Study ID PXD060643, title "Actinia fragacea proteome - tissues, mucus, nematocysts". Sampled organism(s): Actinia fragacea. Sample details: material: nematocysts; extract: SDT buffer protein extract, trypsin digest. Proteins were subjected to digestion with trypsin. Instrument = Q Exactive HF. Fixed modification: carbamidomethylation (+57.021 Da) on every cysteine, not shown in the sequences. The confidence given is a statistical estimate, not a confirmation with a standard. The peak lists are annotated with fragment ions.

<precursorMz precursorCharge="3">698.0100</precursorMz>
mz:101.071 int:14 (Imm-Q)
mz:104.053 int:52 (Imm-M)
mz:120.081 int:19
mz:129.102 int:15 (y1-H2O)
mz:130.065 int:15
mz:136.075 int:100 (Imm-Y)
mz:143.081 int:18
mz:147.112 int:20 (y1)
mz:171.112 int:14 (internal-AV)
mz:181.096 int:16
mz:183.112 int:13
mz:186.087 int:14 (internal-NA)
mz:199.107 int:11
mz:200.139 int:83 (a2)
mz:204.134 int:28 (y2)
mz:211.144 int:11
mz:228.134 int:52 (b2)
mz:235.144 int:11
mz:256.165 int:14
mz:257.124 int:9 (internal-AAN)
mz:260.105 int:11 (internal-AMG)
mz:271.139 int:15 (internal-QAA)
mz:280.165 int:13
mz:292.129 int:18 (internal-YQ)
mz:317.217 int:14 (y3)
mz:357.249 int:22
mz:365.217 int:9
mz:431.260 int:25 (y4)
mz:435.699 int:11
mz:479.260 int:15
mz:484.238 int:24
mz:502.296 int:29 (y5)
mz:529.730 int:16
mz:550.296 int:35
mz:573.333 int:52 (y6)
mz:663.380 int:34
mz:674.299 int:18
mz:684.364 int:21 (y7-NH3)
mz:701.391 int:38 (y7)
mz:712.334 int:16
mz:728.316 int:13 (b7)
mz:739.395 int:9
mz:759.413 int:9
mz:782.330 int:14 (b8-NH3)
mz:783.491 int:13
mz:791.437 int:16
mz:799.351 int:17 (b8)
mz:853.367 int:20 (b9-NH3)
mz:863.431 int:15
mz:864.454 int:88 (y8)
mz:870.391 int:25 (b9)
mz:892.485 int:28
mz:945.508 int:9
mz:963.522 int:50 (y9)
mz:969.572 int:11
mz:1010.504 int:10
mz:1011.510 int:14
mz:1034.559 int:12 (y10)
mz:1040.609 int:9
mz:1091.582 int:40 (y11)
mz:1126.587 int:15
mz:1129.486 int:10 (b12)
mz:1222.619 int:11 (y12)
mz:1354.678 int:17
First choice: NINADEAAAMGAVYQAANLGK (high, 99%)
Calculated monoisotopic mass: 2091.0055 Da
Bonds covered: 15 of 20
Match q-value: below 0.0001
Neutral mass: 2091.008 Da
Stretches of unproven order: N1-I2, N3-A7
Likely also present: AALPTVGEPMYATQLANFAK [z=3] - b2 143.08, b3 256.17, y3 365.22, y4 479.26, y5 550.30, y6 663.38, b8 739.40, y7 791.44, y8 892.49, y10 1126.59, y12 1354.68